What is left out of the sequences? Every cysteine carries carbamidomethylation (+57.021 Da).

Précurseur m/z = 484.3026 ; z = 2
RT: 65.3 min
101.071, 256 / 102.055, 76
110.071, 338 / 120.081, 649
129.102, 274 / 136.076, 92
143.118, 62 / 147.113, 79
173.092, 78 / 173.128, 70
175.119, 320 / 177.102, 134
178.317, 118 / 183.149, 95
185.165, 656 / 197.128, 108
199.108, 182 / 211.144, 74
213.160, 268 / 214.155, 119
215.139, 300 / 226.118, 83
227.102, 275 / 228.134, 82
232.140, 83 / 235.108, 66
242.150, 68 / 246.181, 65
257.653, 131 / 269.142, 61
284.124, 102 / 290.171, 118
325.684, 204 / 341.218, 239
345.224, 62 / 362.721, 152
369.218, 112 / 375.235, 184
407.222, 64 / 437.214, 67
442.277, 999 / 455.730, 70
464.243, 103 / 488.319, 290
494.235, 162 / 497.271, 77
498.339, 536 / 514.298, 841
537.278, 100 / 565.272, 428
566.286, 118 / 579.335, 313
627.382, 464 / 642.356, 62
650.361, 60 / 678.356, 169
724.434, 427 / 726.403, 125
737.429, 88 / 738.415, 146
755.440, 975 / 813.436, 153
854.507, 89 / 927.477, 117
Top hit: LVQLPLER
How sure: tentative, 50%
Competing matches: LVQIPLER (tentative, 50%)
Measured neutral mass: 966.591 Da
Fragment matches (top candidate):
101.071	immonium Q
102.055	immonium E
175.119	y1
185.165	a2
213.160	b2
257.653	y4^2
341.218	b3
369.218	y6-H2O^2
497.271	y4-NH3
514.298	y4
627.382	y5
737.429	y6-H2O
738.415	y6-NH3
755.440	y6
854.507	y7

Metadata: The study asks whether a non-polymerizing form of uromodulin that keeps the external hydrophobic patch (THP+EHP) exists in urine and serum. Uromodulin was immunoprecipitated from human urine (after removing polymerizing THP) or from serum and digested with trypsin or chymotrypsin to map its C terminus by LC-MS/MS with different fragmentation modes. Recorded for this sample: organism: Homo sapiens; method: Orbitrap Fusion Lumos, trypsin digest, EThcD. Protease used: trypsin. Fragmented by HCD.